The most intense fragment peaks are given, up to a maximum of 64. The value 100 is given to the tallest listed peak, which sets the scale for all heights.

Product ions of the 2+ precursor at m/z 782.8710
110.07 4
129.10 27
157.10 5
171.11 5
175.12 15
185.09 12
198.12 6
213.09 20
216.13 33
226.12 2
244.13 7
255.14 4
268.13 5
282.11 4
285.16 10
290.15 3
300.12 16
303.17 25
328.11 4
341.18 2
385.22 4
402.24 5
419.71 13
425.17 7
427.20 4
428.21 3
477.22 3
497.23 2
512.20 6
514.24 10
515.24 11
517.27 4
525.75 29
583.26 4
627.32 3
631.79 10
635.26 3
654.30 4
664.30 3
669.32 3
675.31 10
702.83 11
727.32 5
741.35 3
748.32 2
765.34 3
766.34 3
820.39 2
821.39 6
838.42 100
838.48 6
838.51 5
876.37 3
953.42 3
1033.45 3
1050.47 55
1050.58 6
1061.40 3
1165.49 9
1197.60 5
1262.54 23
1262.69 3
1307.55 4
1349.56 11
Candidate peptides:
* SKSPDPDPNLSHDR, probability 0.99
Modified residues: none | Precursor error: -0.2 ppm | Protein's organism: Homo sapiens | Observed mass: 1563.727 Da | Stretches of unproven order: S1-K2, P8-N9
Peak identities:
110.07 4 H immonium
129.10 27 n/a
157.10 5 internal SP-CO
171.11 5 n/a
175.12 15 y1
185.09 12 internal SP
198.12 6 b2-H2O
213.09 20 internal PD
216.13 33 b2
226.12 2 n/a
244.13 7 n/a
255.14 4 n/a
268.13 5 n/a
282.11 4 internal SPD-H2O
285.16 10 b3-H2O
290.15 3 y2
300.12 16 internal SPD
303.17 25 b3
328.11 4 internal DPD
341.18 2 n/a
385.22 4 n/a
402.24 5 n/a
419.71 13 y7++
425.17 7 internal PDPD
427.20 4 y3
428.21 3 internal KSPD
477.22 3 y8++
497.23 2 b5-H2O
512.20 6 n/a
514.24 10 y4
515.24 11 b5
517.27 4 n/a
525.75 29 y9++
583.26 4 y10++
627.32 3 y5
631.79 10 y11++
635.26 3 n/a
654.30 4 n/a
664.30 3 internal PNLSHD
669.32 3 n/a
675.31 10 y12++
702.83 11 n/a
727.32 5 b7
741.35 3 n/a
748.32 2 n/a
765.34 3 n/a
766.34 3 n/a
820.39 2 n/a
821.39 6 y7-NH3
838.42 100 y7
838.48 6 n/a
838.51 5 n/a
876.37 3 n/a
953.42 3 n/a
1033.45 3 n/a
1050.47 55 n/a
1050.58 6 n/a
1061.40 3 n/a
1165.49 9 n/a
1197.60 5 n/a
1262.54 23 n/a
1262.69 3 n/a
1307.55 4 n/a
1349.56 11 n/a

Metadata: The sample originates from Homo sapiens. Recorded for this sample: clinical group: histologically normal; time: adult; material: ovary; extract: basic reversed-phase peptide fractionation; method: basic reversed-phase fractionation, LTQ Orbitrap Elite; fraction: 10. Protease for the digest: trypsin. Frag. method: HCD.